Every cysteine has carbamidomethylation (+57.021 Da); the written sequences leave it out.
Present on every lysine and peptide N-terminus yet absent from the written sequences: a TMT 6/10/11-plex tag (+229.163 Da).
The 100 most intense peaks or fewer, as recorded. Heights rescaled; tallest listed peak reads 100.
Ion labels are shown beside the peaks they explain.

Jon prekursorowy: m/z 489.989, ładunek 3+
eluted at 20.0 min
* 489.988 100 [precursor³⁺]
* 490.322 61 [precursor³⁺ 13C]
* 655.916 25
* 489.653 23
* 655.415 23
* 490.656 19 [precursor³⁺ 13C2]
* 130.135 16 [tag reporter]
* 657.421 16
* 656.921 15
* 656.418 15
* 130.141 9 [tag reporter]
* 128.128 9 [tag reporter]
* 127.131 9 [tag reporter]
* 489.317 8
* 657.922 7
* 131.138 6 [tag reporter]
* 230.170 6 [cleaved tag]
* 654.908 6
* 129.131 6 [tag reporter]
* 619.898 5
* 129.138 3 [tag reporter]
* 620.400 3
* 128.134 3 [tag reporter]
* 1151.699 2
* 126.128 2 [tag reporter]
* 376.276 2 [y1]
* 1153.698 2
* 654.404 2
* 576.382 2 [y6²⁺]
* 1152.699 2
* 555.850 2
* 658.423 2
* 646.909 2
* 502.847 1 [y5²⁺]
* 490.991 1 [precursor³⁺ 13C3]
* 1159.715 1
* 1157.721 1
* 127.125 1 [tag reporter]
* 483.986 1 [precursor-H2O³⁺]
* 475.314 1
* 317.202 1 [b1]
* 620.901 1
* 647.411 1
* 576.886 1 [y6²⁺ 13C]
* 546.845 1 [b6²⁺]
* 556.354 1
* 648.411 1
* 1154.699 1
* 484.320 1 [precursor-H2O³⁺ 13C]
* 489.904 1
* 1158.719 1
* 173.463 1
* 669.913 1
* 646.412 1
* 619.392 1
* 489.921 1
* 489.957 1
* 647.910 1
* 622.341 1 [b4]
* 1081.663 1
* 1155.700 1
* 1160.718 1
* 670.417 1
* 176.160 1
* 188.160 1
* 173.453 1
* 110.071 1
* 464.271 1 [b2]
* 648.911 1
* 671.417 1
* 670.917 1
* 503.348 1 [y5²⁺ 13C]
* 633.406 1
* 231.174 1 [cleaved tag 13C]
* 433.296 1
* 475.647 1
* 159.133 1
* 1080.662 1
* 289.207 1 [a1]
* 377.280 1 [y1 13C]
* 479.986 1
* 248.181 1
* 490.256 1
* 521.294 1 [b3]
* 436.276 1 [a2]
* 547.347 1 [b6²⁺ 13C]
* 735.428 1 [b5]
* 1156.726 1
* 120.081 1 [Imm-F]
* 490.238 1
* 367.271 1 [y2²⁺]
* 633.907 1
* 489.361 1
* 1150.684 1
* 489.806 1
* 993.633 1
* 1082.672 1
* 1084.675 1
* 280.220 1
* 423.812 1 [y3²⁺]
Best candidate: SFGTLKK
ID confidence: 0.90
Modifications: only the fixed ones
Elemental formula: C60[13C]12H121N12[15N]3O16
Explained intensity: 59%
Bonds covered: 6 of 6

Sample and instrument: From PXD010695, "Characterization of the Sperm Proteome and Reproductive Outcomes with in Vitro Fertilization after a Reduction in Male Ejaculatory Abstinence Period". The sample is from Homo sapiens. The sample: material: sperm from semen; clinical group: normal. Protein cleavage by trypsin. Instrument: Orbitrap Fusion; fragmentation: HCD.